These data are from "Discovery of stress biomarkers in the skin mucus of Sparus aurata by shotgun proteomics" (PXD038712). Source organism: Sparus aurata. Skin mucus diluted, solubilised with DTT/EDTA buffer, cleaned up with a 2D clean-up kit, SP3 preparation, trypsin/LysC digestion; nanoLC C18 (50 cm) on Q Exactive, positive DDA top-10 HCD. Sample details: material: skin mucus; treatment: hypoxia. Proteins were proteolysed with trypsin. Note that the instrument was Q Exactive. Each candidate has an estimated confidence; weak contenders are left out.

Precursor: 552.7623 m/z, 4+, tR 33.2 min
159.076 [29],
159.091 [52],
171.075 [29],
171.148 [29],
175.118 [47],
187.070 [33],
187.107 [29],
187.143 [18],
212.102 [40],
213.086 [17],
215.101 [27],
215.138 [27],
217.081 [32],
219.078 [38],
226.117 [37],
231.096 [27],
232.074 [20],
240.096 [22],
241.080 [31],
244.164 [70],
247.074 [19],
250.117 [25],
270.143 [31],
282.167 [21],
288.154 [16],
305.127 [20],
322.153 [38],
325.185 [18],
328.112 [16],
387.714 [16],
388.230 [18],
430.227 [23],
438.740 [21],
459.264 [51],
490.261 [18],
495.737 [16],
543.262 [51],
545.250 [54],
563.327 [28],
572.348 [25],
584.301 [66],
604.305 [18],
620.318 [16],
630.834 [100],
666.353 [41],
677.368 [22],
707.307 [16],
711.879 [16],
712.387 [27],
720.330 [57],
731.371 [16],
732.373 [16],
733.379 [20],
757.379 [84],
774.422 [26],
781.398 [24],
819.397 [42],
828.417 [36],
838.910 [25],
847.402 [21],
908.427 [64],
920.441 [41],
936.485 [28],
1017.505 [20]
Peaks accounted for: y2 = 244.16, y3²⁺ = 187.11, y4 = 430.23, y6 = 584.30, y9 = 936.49, y12²⁺ = 630.83, y13²⁺ = 666.35, y15²⁺ = 781.40, y16²⁺ = 838.91, b2 = 187.07, a2 = 159.08, PGG internal = 212.10, PQV internal = 325.19, PQVSHK internal = 677.37
Sequences that fit: {"ADVDMDTEAPQVSHKPGGEPK": "99%"}
Modified residues: none | Molecular formula: C92H146N26O35S | Cleavages seen: 10 of 20 | Protein match: Cytoplasmic dynein 1 heavy chain 1 (DYNC1H1, A0A671V6I0) | Protein positions: 932-952 | Protein's organism: Sparus aurata | Stretches of unproven order: A1-D2, V3-M5, T7-E8, P10-V12, S13-K15, P16-G17, P20-K21